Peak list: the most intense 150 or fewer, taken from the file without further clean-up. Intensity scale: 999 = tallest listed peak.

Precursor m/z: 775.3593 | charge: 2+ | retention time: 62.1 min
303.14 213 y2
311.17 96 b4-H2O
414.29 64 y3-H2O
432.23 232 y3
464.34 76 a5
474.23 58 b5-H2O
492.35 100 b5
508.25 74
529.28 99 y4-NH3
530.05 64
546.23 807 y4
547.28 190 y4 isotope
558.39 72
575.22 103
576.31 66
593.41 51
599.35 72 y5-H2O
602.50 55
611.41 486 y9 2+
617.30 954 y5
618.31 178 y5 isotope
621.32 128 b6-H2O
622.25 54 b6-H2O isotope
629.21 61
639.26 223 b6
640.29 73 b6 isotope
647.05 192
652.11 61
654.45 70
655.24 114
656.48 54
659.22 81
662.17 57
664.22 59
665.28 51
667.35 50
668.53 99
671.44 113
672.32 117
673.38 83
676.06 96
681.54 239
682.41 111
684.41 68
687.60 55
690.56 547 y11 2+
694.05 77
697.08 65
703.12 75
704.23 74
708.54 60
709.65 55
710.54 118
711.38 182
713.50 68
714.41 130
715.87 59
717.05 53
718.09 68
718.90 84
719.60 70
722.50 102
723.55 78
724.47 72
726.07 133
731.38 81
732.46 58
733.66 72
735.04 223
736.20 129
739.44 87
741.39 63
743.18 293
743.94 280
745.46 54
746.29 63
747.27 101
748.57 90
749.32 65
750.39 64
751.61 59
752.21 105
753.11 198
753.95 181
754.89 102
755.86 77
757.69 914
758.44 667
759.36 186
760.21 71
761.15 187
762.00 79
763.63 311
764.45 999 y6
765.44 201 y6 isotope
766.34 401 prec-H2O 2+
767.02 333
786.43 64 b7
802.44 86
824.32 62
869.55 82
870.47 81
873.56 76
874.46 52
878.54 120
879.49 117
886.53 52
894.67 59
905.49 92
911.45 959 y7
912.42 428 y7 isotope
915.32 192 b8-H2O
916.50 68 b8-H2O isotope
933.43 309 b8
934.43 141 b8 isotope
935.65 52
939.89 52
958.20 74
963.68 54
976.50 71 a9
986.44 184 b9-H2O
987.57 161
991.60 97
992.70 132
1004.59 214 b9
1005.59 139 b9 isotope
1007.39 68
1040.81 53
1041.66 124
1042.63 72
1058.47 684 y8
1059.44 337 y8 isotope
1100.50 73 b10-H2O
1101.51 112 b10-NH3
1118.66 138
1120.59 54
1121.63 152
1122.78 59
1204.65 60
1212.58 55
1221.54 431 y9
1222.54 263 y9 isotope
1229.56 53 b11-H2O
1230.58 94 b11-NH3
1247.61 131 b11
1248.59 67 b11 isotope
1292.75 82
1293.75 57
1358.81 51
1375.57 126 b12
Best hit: GLSAYM(ox)FFANEQR
Estimated probability: 99%
Mods: oxidation on M6
Mass error: +0.6 ppm
Matched intensity: 49%
Bond coverage: 10 of 12
Residues whose order the peaks leave open: G1-L2, S3-A4

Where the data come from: The sample: organism: Lobaria pulmonaria; material: lichen thallus; extract: SDS-PAGE gel band tryptic digest. Protein cleavage by trypsin. Tandem mass spectra were obtained on LTQ Orbitrap Elite by means of CID fragmentation. MS2 resolution: low (0.5 m/z tolerance).